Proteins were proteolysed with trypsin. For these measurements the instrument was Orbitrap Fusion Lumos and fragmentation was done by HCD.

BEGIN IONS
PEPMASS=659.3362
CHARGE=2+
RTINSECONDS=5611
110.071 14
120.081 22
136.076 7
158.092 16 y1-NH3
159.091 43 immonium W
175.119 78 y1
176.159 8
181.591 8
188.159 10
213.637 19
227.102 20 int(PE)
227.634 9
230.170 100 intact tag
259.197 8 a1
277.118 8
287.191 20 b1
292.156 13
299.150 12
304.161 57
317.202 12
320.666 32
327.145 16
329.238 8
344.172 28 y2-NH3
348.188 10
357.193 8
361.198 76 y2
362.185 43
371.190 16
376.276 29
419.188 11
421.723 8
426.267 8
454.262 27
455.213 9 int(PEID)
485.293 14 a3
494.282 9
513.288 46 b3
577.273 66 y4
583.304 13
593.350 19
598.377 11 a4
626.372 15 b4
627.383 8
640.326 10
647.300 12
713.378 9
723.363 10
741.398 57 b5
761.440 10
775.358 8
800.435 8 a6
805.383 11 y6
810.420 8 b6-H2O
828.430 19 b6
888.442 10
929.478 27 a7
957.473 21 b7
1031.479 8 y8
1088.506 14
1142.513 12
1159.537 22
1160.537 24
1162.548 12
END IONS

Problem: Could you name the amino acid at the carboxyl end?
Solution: It is arginine (R).

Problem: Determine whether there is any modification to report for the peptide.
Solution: Yes: a TMT 6/10/11-plex tag on the N-terminus.

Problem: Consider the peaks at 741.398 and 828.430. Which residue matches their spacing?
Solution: It works out to 87.032, which fits serine (S) (residue mass 87.032).

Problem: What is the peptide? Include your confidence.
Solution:
1) (+229.16)-GPEIDSEWR 99%